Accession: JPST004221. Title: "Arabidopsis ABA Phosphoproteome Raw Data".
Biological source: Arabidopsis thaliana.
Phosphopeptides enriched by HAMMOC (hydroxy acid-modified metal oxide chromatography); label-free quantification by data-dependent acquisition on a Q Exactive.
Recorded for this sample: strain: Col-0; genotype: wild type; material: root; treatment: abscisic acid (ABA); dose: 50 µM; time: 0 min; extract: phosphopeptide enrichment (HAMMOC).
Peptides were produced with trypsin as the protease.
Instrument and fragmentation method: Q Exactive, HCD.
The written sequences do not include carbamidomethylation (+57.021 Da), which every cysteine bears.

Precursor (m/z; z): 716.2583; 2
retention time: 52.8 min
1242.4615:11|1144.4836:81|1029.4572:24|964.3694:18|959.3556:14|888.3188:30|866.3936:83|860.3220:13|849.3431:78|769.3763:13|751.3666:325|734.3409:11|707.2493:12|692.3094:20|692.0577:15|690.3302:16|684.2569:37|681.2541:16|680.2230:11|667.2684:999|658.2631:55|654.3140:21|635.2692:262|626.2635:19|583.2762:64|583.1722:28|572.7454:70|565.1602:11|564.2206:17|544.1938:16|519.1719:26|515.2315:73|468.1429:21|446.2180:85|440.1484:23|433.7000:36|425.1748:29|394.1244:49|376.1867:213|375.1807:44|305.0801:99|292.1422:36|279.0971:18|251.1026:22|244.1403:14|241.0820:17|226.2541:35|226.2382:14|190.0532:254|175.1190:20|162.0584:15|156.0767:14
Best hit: [Acetyl]-M[Oxidation]DYDPAHAMS[Phospho]R
Probability: 0.99
Modified residues: acetylation on the N-terminus, oxidation on M1 and phosphorylation on S10
Chemical formula: C55H83N16O23PS2
Theoretical neutral mass: 1430.4996 Da
Error: +1.7 ppm
Intensity explained: 87%
Cleavages seen: 9 of 10
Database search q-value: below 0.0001
Peak assignments: 667.2684 [precursor-98(2+)], 751.3666 [y7-98], 190.0532 [b1], 376.1867 [y7-98(2+)], 305.0801 [b2], 446.2180 [y4-98], 866.3936 [y8-98], 1144.4836 [y10-98], 849.3431 [y7], 515.2315 [y9-98(2+)], 572.7454 [y10-98(2+)], 583.2762 [y5-98], 394.1244 [int(DYD)], 375.1807 [y3-98], 684.2569 [precursor-64(2+)], 292.1422 [y5-98(2+)], 433.7000 [y8-98(2+)], 888.3188 [b7], 425.1748 [y7(2+)], 583.1722 [b4], 519.1719 [b4-64], 1029.4572 [y9-98], 440.1484 [a3], 251.1026 [int(DY-28)], 468.1429 [b3], 654.3140 [y6-98], 175.1190 [y1], 964.3694 [y8], 279.0971 [int(DY)], 241.0820 [b2-64], 564.2206 [y9(2+)], 544.1938 [y4], 681.2541 [y5], 162.0584 [a1], 959.3556 [b8], 244.1403 [y2-98], 860.3220 [a7], 707.2493 [precursor-18(2+)], 565.1602 [b4-18], 1242.4615 [y10], 680.2230 [b5]